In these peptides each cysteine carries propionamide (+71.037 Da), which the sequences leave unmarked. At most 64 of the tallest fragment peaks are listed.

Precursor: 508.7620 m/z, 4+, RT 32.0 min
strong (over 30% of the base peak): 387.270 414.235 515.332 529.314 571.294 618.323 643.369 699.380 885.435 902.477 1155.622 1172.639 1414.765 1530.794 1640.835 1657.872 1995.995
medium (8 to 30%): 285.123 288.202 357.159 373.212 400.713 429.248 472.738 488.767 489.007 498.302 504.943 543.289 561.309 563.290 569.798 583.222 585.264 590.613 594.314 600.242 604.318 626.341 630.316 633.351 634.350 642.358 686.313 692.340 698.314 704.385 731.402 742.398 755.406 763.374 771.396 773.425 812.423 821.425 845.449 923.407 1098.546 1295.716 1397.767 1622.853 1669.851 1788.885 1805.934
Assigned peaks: 288.202 y2, 357.159 b3-H2O, 387.270 y3, 429.248 y10^3, 498.302 y4-NH3, 515.332 y4, 529.314 y8^2, 543.289 internal RKEE, 600.242 b5-H2O, 630.316 b10^2, 634.350 y10-H2O^2, 643.369 y10^2, 686.313 b11-NH3^2, 699.380 y11-NH3^2, 755.406 y6-H2O, 773.425 y6, 1155.622 y9-NH3, 1172.639 y9, 1397.767 y11-NH3, 1414.765 y11, 1640.835 y13-NH3, 1657.872 y13
Proposed peptide: QVM[Oxidation]QDELDRKEEQVLR
Confidence: secure, 99%
Mods: oxidation on M3 | Calculated monoisotopic mass: 2031.0055 Da | Precursor error: +6.6 ppm | Matched intensity: 43% | Bond coverage: 9 of 15 | Neutral mass: 2031.019 Da | Order not fixed by the main ion series: Q1-M3, Q4-D5, R9-K10, L15-R16

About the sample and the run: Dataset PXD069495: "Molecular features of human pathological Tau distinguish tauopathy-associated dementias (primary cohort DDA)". Species of origin: Homo sapiens. Experimental condition: material: cerebral cortex; clinical group: chronic traumatic encephalopathy; extract: sarkosyl-insoluble fraction. The proteins had been digested by trypsin. The data come from timsTOF Pro.